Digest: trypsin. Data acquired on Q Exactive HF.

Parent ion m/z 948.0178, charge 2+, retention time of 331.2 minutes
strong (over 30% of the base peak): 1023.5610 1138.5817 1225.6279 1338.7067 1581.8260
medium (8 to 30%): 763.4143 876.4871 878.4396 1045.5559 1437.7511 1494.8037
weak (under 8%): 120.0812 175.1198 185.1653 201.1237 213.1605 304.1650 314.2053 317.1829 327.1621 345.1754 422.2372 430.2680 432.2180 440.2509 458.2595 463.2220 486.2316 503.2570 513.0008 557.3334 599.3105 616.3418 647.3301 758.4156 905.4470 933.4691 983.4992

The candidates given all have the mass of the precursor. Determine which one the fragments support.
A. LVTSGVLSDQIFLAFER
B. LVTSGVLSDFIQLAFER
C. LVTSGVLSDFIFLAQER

Answer: C

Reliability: confident, 99%
Explained peaks: y1 at 175.12; y2 at 304.17; y3 at 432.22; y4 at 503.26; y5 at 616.34; y6 at 763.41; y7 at 876.49; y8 at 1023.56; y9 at 1138.58; y10 at 1225.63; y11 at 1338.71; y12 at 1437.75; y13 at 1494.80; y14 at 1581.83; b2 at 213.16; b3 at 314.21; b5 at 458.26; b6 at 557.33; y4-NH3 at 486.23; y5-NH3 at 599.31; b5-H2O at 440.25; a2 at 185.17; a5 at 430.27; VT internal at 201.12; VTSG internal at 345.18; LSDF internal at 463.22; immonium F at 120.08